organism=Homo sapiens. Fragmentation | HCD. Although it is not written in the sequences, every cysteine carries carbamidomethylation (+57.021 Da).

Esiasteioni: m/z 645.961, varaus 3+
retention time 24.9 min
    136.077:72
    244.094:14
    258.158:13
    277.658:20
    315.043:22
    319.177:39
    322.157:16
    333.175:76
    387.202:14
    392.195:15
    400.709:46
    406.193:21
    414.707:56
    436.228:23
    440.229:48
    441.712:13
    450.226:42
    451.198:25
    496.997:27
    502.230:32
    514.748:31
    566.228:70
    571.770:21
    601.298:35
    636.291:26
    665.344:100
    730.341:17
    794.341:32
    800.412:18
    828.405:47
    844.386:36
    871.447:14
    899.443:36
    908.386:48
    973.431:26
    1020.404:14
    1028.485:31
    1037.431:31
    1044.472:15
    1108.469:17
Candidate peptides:
#1 PARDPQYAENEVDEM[+15.9949]R (very strong, 99%)
Modifications: oxidation on M15; Molecular formula: C79H122N24O31S; Calculated monoisotopic mass: 1934.8429 Da; Explained intensity: 85%; Bond coverage: 10 of 15; From protein: Cytoplasmic dynein 2 light intermediate chain 1 (DYNC2LI1, Q8TCX1); Residues: 311-326; Taxon: Homo sapiens; Residues whose order the peaks leave open: P1-D4, P5-Q6, M15-R16
Annotation: 665.344 b6; 333.175 b6++; 136.077 immonium Y; 566.228 y4; 414.707 b7++; 908.386 y7; 440.229 b4; 828.405 b7; 450.226 b8++; 844.386 y7-CH4SO; 899.443 b8; 601.298 y5-CH4SO; 502.230 y4-CH4SO; 794.341 y6; 1028.485 b9; 514.748 b9++; 1037.431 y8; 636.291 b11++; 973.431 y8-CH4SO; 451.198 y3; 571.770 b10++; 406.193 b7-NH3++; 800.412 a7; 1108.469 y9; 730.341 y6-CH4SO; 322.157 y2; 1044.472 y9-CH4SO; 387.202 y3-CH4SO; 244.094 int. EN; 871.447 a8; 1020.404 y8-NH3; 258.158 y2-CH4SO; 441.712 b8-NH3++